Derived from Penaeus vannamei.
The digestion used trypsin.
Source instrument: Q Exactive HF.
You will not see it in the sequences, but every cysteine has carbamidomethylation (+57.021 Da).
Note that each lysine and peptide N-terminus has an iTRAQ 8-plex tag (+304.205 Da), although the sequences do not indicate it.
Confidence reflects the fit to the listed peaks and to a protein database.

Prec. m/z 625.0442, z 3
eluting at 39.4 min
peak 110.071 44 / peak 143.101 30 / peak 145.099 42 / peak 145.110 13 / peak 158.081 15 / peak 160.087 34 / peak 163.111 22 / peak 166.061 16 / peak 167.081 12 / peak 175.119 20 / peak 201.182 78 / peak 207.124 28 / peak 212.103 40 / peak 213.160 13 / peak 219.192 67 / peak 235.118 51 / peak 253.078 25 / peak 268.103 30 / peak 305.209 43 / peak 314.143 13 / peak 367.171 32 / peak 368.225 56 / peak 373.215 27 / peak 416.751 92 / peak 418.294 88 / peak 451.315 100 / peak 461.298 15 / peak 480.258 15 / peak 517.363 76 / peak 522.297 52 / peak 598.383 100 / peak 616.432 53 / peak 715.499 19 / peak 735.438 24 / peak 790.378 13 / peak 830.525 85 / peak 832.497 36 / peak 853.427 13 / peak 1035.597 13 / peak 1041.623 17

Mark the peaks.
[(598.38, "y_2"), (451.32, "y_1"), (416.75, "y_4^2+"), (418.29, "b_1"), (830.53, "b_5"), (517.36, "b_2"), (368.23, "y_3^2+"), (616.43, "b_3"), (522.30, "y_6^2+"), (235.12, "internal PH"), (110.07, "immonium H"), (305.21, "tag ion"), (212.10, "internal PN"), (832.50, "y_4"), (207.12, "internal PH-CO"), (735.44, "y_3"), (715.50, "b_4"), (1041.62, "b_7")]

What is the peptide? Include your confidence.
LVVVDPNPHFK
Reliability: firm

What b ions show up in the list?
b1, b2, b3, b4, b5 and b7.

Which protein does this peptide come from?
Putative methyltransferase-like protein 7A (C7M84_007914, A0A423TB59), residues 102 to 112.

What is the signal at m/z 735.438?
The ion observed at m/z 735.438 is y_3. It represents the last 3 residues (HFK), charge 1+.